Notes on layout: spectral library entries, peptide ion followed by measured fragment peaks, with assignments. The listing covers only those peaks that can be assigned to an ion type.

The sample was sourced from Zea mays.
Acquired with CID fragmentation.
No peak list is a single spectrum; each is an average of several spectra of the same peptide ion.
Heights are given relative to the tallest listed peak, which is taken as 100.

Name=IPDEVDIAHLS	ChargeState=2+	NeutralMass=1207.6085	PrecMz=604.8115
M/Z | I(rel) | assignment
---: | ---: | ---:
251.151 | 11 | int. HL
342.123 | 12 | int. PDE
356.189 | 18 | y3
427.229 | 8 | y4
441.194 | 11 | int. PDEV
495.743 | 42 | b9++
539.255 | 11 | y10-H2O++
540.307 | 8 | y5
548.260 | 100 | y10++
554.288 | 7 | b5
556.220 | 8 | int. PDEVD
655.333 | 33 | y6
669.301 | 17 | b6
754.394 | 21 | y7
835.397 | 25 | b8-H2O
853.417 | 30 | b8
865.423 | 7 | y8-H2O
883.435 | 15 | y8
990.481 | 12 | b9
998.462 | 40 | y9
1095.516 | 13 | y10
END
Certainty: 99%

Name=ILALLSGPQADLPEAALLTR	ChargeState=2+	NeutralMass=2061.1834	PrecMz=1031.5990
M/Z | I(rel) | assignment
---: | ---: | ---:
383.294 | 37 | a4
389.243 | 25 | y3
411.290 | 95 | b4
496.376 | 31 | a5
502.327 | 29 | y4
524.373 | 81 | b5
573.365 | 27 | y5
593.394 | 36 | b6-H2O
611.403 | 58 | b6
650.415 | 23 | b7-H2O
668.422 | 54 | b7
697.875 | 22 | y13++
698.372 | 32 | y13++ iso1
726.384 | 21 | y14++
826.443 | 28 | y16++
870.495 | 100 | y8
882.979 | 26 | y17++
883.487 | 39 | y17++ iso1
918.497 | 33 | y18++
964.571 | 26 | b10
983.572 | 22 | y9
1022.577 | 18 | parent-H2O++
1023.082 | 41 | parent-NH3++
1079.591 | 22 | b11
1098.605 | 50 | y10
1169.633 | 16 | y11
1394.745 | 36 | y13
1451.766 | 27 | y14
1538.801 | 25 | y15
END
Certainty: 99%

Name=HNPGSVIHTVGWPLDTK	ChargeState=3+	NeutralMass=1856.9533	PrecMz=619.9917
M/Z | I(rel) | assignment
---: | ---: | ---:
248.157 | 27 | y2
252.103 | 43 | b2
326.166 | 18 | int. PLD
363.180 | 21 | y3
421.710 | 22 | b8++
472.233 | 31 | b9++
550.277 | 29 | b11++
568.292 | 20 | y10-H2O++
573.315 | 86 | y5
574.266 | 14 | b6-H2O
577.294 | 31 | y10++
592.274 | 37 | b6
613.978 | 44 | parent-H2O+++
643.315 | 17 | b12++
677.359 | 15 | a7
705.357 | 87 | b7
759.394 | 23 | y6
794.913 | 25 | y15-H2O++
803.919 | 100 | y15++
816.417 | 58 | y7
860.943 | 26 | y16++
915.479 | 43 | y8
1016.524 | 77 | y9
1153.587 | 19 | y10
END
Certainty: 99%

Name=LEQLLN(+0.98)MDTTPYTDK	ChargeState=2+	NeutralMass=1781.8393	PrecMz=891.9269
M/Z | I(rel) | assignment
---: | ---: | ---:
363.180 | 12 | y3
371.185 | 77 | b3
456.275 | 14 | a4
484.268 | 80 | b4
569.357 | 28 | a5
597.351 | 56 | b5
623.294 | 100 | y5
712.380 | 27 | b6
724.339 | 24 | y6
761.848 | 20 | y13-H2O++
762.349 | 25 | y13-NH3++
770.852 | 33 | y13++
825.388 | 24 | y7
882.909 | 13 | parent-H2O++
940.414 | 47 | y8
1160.528 | 8 | b10
1186.478 | 85 | y10
1299.557 | 31 | y11
1412.645 | 10 | y12
END
Certainty: 99%